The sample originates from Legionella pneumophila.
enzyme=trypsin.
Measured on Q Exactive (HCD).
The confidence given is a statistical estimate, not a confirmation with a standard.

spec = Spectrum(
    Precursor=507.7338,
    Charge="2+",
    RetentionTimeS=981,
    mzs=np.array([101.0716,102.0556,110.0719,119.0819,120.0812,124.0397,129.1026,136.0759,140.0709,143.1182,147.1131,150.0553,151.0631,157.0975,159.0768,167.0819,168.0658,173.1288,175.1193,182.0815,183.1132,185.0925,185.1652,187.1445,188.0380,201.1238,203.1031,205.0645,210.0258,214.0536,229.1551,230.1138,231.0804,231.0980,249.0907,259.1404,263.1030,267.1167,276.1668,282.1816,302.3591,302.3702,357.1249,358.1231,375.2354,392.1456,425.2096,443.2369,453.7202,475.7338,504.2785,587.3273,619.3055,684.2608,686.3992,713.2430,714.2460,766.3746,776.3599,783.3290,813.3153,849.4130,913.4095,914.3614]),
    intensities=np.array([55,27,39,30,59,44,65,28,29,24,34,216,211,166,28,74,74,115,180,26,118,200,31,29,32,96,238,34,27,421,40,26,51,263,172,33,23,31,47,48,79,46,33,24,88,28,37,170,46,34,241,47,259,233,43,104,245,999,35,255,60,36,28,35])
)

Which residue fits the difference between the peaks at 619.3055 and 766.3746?
The gap amounts to 147.0691; the matching residue is phenylalanine (F) at residue mass 147.0684.

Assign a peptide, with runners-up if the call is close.
TM(+15.99)FDEVTR 0.99

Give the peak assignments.
102.0556 -> imm E, 120.0812 -> imm F, 175.1193 -> y1, 185.0925 -> b2-CH4SO, 231.0804 -> b2-H2O, 249.0907 -> b2, 259.1404 -> y2-NH3, 276.1668 -> y2, 375.2354 -> y3, 392.1456 -> int(FDE), 475.7338 -> precursor-CH4SO^2, 504.2785 -> y4, 619.3055 -> y5, 766.3746 -> y6, 849.4130 -> y7-CH4SO, 913.4095 -> y7

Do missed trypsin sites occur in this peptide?
None were missed.

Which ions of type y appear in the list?
y1, y2, y3, y4, y5, y6 and y7.

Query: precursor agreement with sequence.
The m/z should be 507.7317 in theory, so the error is +4.2 ppm.